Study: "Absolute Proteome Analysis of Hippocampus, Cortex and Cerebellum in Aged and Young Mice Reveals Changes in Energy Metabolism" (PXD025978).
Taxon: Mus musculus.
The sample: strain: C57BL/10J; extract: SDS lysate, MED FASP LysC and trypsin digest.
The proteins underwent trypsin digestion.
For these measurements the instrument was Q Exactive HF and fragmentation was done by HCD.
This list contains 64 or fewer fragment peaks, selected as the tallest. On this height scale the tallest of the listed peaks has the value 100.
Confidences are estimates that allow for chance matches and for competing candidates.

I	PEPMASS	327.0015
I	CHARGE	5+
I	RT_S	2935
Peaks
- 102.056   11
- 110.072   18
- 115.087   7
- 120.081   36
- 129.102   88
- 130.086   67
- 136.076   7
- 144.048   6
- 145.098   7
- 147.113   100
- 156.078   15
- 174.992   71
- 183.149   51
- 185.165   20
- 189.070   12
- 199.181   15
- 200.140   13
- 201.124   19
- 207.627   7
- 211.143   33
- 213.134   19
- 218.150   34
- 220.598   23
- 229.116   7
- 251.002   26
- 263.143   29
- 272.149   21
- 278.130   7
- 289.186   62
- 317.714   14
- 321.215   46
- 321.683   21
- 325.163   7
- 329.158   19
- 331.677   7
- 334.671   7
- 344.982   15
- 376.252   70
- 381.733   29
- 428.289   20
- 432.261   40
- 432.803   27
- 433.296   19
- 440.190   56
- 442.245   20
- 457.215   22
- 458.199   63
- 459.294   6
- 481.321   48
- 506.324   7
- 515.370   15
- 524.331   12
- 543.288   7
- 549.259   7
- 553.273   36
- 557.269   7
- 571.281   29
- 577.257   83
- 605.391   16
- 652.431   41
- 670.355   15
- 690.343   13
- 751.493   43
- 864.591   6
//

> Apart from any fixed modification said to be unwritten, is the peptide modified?
No reportable modification.

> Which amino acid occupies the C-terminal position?
The residue is lysine (K).

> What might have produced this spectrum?
VEGRDIPIVHRVIK, confident, 99%

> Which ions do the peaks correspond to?
mz,ion
147.113,y1
515.370,y4
652.431,y5
218.150,y5 3+
751.493,y6
376.252,y6 2+
864.591,y7
481.321,y8 2+
321.215,y8 3+
229.116,b2
442.245,b4
557.269,b5
670.355,b6
129.102,y1-H2O
130.086,y1-NH3
201.124,a2
329.158,internal-GRD
458.199,internal-EGRD
506.324,internal-IVHR
102.056,immonium E
110.072,immonium H

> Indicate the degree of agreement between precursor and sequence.
A theoretical m/z of 327.0008 puts the error at +2.0 ppm.

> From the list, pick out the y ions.
y1, y4, y5, y6, y7 and y8.